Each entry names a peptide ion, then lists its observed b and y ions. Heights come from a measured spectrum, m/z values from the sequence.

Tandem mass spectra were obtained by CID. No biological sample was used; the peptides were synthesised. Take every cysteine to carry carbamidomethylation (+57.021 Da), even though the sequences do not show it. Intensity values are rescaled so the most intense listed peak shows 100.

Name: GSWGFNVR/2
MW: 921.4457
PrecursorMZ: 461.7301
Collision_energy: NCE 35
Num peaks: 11
175.119 4 y1+
274.187 4 y2+
331.140 5 b3+
388.162 23 b4+
389.703 100 y6++
433.219 2 y7++
535.230 30 b5+
592.320 48 y5+
649.273 2 b6+
748.341 3 b7+
778.399 8 y6+

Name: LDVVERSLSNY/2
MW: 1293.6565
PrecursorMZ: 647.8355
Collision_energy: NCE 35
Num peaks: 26
229.118 9 b2+
296.124 18 y2+
328.187 22 b3+
356.703 2 b6++
383.156 33 y3+
400.219 4 b7++
427.255 11 b4+
456.761 9 b8++
484.246 4 y8++
496.240 7 y4+
500.277 5 b9++
533.780 24 y9++
556.298 11 b5+
557.299 100 b10++
583.272 18 y5+
591.293 11 y10++
712.399 22 b6+
739.373 22 y6+
799.431 13 b7+
868.416 44 y7+
912.515 93 b8+
967.484 31 y8+
999.547 44 b9+
1066.553 13 y9+
1113.590 13 b10+
1181.580 2 y10+

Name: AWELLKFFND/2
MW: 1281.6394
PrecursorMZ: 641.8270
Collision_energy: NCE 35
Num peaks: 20
248.088 19 y2+
258.124 28 b2+
371.218 2 b6++
387.166 21 b3+
395.156 10 y3+
500.250 26 b4+
513.269 8 y8++
518.287 8 b8++
542.225 39 y4+
575.308 48 b9++
606.308 7 y9++
613.334 100 b5+
670.320 62 y5+
741.429 15 b6+
783.404 48 y6+
888.498 20 b7+
896.488 36 y7+
1025.530 47 y8+
1035.566 59 b8+
1149.609 2 b9+

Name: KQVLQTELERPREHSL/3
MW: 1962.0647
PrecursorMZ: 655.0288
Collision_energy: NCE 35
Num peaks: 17
356.229 2 b3+
447.749 4 y7++
535.298 1 b9++
568.812 9 y9++
597.372 1 b5+
613.349 1 b10++
633.333 3 y10++
641.337 1 y5+
683.857 3 y11++
738.389 4 y6+
739.926 4 b12++
747.887 9 y12++
804.447 33 b13++
827.462 1 b7+
853.963 75 y14++
894.490 2 y7+
917.992 100 y15++

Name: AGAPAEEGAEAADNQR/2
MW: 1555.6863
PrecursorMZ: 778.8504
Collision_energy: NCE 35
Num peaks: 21
303.178 7 y2+
417.220 36 y3+
497.235 14 b6+
532.247 86 y4+
603.284 21 y5+
626.278 29 b7+
674.322 29 y6+
679.303 100 y13++
683.299 14 b8+
714.821 64 y14++
754.337 29 b9+
803.364 36 y7+
874.401 21 y8+
883.379 14 b10+
931.423 29 y9+
954.416 36 b11+
1025.453 50 b12+
1060.465 29 y10+
1140.480 14 b13+
1189.508 7 y11+
1382.582 7 b15+

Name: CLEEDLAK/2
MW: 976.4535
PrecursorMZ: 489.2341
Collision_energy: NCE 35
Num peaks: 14
147.113 2 y1+
218.150 3 y2+
274.122 20 b2+
331.234 8 y3+
403.165 11 b3+
409.219 10 y7++
446.261 6 y4+
532.207 2 b4+
575.304 22 y5+
647.234 6 b5+
704.346 100 y6+
760.318 2 b6+
817.430 3 y7+
831.355 4 b7+

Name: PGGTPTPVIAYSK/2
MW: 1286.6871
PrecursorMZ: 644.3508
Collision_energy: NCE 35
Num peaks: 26
212.103 4 b3+
234.145 2 y2+
313.151 21 b4+
397.208 5 y3+
410.203 2 b5+
439.753 1 y8++
468.245 11 y4+
488.279 4 y9++
511.251 6 b6+
538.803 4 y10++
567.314 2 y11++
581.329 7 y5+
595.824 4 y12++
608.304 9 b7+
680.398 1 y6+
707.372 2 b8+
777.451 15 y7+
820.456 6 b9+
878.498 4 y8+
891.493 2 b10+
975.551 100 y9+
1054.557 2 b11+
1076.599 3 y10+
1133.620 5 y11+
1141.589 3 b12+
1190.642 5 y12+

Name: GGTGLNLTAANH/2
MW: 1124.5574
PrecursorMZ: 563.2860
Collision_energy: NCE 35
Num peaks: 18
216.098 3 b3+
270.120 7 y2+
341.157 15 y3+
386.203 18 b5+
412.194 31 y4+
455.741 5 y9++
500.246 8 b6+
506.265 26 y10++
513.242 82 y5+
613.330 19 b7+
626.326 31 y6+
714.378 8 b8+
740.369 100 y7+
785.415 12 b9+
853.453 9 y8+
856.452 3 b10+
910.474 12 y9+
970.495 1 b11+